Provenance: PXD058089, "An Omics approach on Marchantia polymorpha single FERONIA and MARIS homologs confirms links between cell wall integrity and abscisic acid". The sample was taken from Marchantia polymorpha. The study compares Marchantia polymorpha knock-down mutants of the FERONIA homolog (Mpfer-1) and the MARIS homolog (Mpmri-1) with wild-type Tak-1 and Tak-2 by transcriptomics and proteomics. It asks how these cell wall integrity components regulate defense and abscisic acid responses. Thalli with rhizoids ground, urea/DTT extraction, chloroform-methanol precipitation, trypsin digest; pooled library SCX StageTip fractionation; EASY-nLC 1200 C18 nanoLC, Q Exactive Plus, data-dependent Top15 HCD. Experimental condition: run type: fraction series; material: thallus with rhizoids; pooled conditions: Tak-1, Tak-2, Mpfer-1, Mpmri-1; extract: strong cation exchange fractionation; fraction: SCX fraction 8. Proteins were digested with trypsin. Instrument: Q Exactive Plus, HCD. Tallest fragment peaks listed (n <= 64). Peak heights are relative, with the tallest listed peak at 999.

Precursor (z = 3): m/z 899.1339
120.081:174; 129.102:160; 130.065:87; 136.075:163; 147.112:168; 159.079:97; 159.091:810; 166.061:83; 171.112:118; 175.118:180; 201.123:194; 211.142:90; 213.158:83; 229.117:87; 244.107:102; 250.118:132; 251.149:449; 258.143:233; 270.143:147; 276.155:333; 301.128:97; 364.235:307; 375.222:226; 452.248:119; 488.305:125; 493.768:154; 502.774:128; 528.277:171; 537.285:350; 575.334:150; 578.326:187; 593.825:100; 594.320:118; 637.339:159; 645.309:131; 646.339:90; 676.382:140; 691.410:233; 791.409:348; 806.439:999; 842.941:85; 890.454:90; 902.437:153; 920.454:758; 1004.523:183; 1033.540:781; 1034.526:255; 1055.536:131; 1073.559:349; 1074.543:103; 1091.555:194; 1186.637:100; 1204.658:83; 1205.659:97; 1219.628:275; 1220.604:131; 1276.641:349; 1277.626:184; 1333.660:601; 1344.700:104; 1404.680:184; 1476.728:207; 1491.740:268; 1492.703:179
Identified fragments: 806.44 b7; 159.09 immonium W; 1033.54 y9; 920.45 y8; 1333.66 y12; 251.15 b2; 537.29 b10-H2O^2; 1073.56 b10-H2O; 1276.64 y11; 791.41 y7; 276.16 y2; 364.24 b3; 1219.63 y10; 1491.74 y14; 258.14 y2-H2O; 691.41 b6; 375.22 y3; 1091.56 b10; 201.12 SL internal; 578.33 b5; 1404.68 y13; 1004.52 b9; 147.11 y1; 129.10 y1-H2O; 637.34 b12-H2O^2; 493.77 b9-H2O^2; 902.44 y8-H2O; 575.33 y5; 676.38 y6; 502.77 b9^2; 488.31 y4; 452.25 b8^2; 1344.70 b13-H2O; 244.11 GW internal; 593.83 b11-H2O^2; 1186.64 b11-H2O; 1205.66 b11 13C; 301.13 GGW internal; 646.34 b12^2; 229.12 DL internal; 213.16 IV internal; 1204.66 b11
Match: IHIVDLDPTSLSAGGWLEDTSLVEK [confident]
Mods: none
Chemical formula: C120H191N29O41
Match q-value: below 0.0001
Measured neutral mass: 2694.380 Da
Stretches of unproven order: I1-H2, V4-D5